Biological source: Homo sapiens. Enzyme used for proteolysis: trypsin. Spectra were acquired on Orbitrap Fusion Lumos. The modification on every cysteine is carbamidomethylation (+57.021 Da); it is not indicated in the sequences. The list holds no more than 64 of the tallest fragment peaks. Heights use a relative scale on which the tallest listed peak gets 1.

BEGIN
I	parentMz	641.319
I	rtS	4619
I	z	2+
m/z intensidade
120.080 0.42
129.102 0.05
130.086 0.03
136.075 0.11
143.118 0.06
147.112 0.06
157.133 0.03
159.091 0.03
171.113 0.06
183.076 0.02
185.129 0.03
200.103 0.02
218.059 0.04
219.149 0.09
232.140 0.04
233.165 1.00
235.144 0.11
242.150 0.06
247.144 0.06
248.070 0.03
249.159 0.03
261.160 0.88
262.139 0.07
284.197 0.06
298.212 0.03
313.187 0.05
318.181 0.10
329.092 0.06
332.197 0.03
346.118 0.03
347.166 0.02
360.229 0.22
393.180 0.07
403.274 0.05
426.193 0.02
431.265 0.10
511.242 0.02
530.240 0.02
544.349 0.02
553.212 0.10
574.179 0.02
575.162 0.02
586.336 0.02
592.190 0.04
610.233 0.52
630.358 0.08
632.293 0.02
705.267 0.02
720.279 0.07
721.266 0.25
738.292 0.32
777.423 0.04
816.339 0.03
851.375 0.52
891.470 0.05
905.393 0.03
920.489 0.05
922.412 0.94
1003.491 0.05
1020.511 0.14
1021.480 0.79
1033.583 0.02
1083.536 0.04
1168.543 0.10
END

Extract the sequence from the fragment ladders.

With m/z 641.319 and charge 2+, the precursor has a neutral mass of 1280.623 Da.

y series read C-terminus first; origin at water plus a proton (19.018):
y1 147.112: +128.094 = K
y2 262.139: +115.027 = D
y3 393.180: +131.041 = M
y4 553.212: +160.032 = C(+57.02)
y5 610.233: +57.021 = G
y6 738.292: +128.059 = Q
y7 851.375: +113.083 = L/I
y8 922.412: +71.037 = A
y9 1021.480: +99.068 = V
y10 1168.543: +147.063 = F
From the final y ion to the full peptide (MH+): 113.09 = L/I

b series (read from the N-terminus; start 1.007, a proton):
b2 261.160: +260.153 = a gap that may be F + L/I (this step gives no order)
b3 360.229: +99.069 = V
b4 431.265: +71.036 = A
b5 544.349: +113.084 = L/I

LFVALQGCMDK, calculated mass 1280.626 Da, is the peptide that was matched. The mass differences alone cannot distinguish L from I.

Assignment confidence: very strong
Annotated peaks:
120.080  imm F
129.102  y1-H2O
130.086  y1-NH3
143.118  internal-VA-CO
147.112  y1
157.133  internal-AL-CO
171.113  internal-VA
185.129  internal-AL
218.059  internal-GC
219.149  internal-FV-CO
233.165  a2
242.150  internal-LQ
247.144  internal-FV
261.160  b2
262.139  y2
284.197  internal-VAL
313.187  internal-ALQ
318.181  internal-FVA
346.118  internal-QGC
360.229  b3
393.180  y3
403.274  a4
426.193  y7^2
431.265  b4
511.242  y9^2
544.349  b5
553.212  y4
610.233  y5
720.279  y6-H2O
721.266  y6-NH3
738.292  y6
851.375  y7
905.393  y8-NH3
922.412  y8
1021.480  y9
1168.543  y10